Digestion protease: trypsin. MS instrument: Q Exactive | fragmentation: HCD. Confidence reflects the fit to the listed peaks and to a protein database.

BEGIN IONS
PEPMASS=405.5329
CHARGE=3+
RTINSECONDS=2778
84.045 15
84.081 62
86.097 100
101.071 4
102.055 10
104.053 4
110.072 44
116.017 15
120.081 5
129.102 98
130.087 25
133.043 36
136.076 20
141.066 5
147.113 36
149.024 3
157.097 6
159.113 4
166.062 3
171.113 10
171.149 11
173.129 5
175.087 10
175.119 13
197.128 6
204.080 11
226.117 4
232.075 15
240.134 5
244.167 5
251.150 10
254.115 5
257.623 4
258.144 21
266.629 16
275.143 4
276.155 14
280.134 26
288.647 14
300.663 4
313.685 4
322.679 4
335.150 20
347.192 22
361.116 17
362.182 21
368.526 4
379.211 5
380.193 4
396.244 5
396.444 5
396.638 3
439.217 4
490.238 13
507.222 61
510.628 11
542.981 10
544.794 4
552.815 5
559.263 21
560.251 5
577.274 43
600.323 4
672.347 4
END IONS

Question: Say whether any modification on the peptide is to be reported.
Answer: Modified: yes (carbamidomethylation on C7).

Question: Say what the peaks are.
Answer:
ion	m/z
immonium L/I	86.10
y1-H2O	129.10
immonium K-NH3	84.08
y4	507.22
immonium H	110.07
b5-H2O	577.27
immonium C(cam)	133.04
y1	147.11
y1-NH3	130.09
y3	347.19
y2-H2O	258.14
b3-H2O	362.18
int C[Carbamidomethyl]AE	361.12
immonium E-H2O	84.05
int C[Carbamidomethyl]A	232.08
y2	276.16
b4-H2O	490.24
int C[Carbamidomethyl]A-CO	204.08
int LH	251.15
a1	102.06
int LHQ	379.21
y4++	254.12
b3	380.19
immonium Q	101.07

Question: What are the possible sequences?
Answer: ELHQSLC[Carbamidomethyl]AEK
Estimated probability: 99%
Not ruled out: none

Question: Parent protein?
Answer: Signal peptidase complex subunit 2 (NEMVEDRAFT_v1g241683, A7RZ11), residues 191 to 200.

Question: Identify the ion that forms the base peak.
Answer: The peak at m/z 86.097 belongs to immonium L/I, i.e. the immonium ion of leucine or isoleucine.

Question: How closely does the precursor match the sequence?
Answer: The calculated m/z comes out at 405.5327, for an error of +0.6 ppm.

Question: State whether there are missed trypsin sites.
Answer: No site was missed.